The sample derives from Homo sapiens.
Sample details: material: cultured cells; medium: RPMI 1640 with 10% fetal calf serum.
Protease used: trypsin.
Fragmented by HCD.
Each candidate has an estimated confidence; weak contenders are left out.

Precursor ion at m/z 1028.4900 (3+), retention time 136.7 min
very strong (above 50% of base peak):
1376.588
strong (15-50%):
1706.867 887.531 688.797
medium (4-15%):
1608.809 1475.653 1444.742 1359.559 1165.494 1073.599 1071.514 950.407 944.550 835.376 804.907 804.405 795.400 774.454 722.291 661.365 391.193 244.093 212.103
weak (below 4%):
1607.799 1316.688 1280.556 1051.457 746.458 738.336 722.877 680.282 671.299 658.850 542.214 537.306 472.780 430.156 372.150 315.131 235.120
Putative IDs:
1) HPVIDVLLGEQDQYVPNNTDLSEDSER selected as M+1 (0.90)
Formula: C131H204N36O50
Explained intensity: 97%
Protein match: DNA mismatch repair protein Msh3 (MSH3, P20585)
Residues: 864-890
Species: Homo sapiens
Order not shown by the fragments: H1-P2, V3-V6, Q11-D12, P16-N17, S22-D24, S25-R27
Matched peaks: 391.193: y3+, 722.291: y6+, 835.376: y7+, 950.407: y8+, 1051.457: y9+, 1165.494: y10+, 1376.588: y12+, 688.797: y12++, 1475.653: y13+, 738.336: y13++, 235.120: b2+, 661.365: b6+, 774.454: b7+, 887.531: b8+, 944.550: b9+, 472.780: b9++, 1073.599: b10+, 537.306: b10++, 1316.688: b12+, 658.850: b12++, 1444.742: b13+, 722.877: b13++, 1607.799: b14+, 804.405: b14++, 1706.867: b15+, 1359.559: y12-NH3+, 680.282: y12-NH3++, 795.400: b14-H2O++, 746.458: a7+, 212.103: PN internal, 244.093: QD internal, 315.131: GEQ internal, 372.150: QDQ internal, 430.156: GEQD internal, 804.907: b14++ 13C, 1608.809: b14+ 13C